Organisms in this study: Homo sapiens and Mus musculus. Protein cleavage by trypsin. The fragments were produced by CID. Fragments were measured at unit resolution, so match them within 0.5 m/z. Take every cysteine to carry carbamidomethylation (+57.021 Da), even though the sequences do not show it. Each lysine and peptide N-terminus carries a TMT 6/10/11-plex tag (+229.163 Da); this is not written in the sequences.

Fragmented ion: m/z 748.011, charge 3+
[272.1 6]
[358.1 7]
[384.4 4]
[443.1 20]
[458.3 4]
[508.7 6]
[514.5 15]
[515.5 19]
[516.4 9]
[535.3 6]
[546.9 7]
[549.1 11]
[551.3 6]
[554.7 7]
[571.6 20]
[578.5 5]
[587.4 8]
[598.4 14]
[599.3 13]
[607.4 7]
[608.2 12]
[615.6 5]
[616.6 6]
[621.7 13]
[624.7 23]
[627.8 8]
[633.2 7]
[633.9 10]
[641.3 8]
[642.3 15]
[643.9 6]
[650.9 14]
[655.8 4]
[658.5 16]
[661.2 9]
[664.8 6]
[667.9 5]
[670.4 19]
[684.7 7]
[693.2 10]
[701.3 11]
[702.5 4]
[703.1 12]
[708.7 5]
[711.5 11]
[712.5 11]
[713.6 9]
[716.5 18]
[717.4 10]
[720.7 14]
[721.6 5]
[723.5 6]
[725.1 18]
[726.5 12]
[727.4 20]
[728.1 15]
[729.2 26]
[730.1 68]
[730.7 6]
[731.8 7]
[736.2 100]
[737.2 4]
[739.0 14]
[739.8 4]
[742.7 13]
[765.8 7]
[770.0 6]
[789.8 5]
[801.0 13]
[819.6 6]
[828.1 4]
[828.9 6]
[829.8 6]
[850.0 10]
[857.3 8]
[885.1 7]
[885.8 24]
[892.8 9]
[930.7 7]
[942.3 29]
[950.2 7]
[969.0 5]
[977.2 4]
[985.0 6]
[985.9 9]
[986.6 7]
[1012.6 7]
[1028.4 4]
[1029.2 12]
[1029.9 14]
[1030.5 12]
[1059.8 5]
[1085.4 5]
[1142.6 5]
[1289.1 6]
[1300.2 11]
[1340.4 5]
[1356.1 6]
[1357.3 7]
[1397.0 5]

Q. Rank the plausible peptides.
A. GGGGGGNNGGNGGASGPSGGGGSGGPR
Posterior probability: 99%

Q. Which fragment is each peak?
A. y7 at 587.4, y9 at 701.3, y13 at 1029.9, y14++ at 551.3, y16++ at 608.2, y25++ at 950.2, b13 at 1142.6, b15++ at 650.9, b21++ at 857.3, b5 or y13++ at 515.5, y11 or b22++ at 885.8, y9 13C at 702.5

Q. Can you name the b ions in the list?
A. b13, b15 and b21.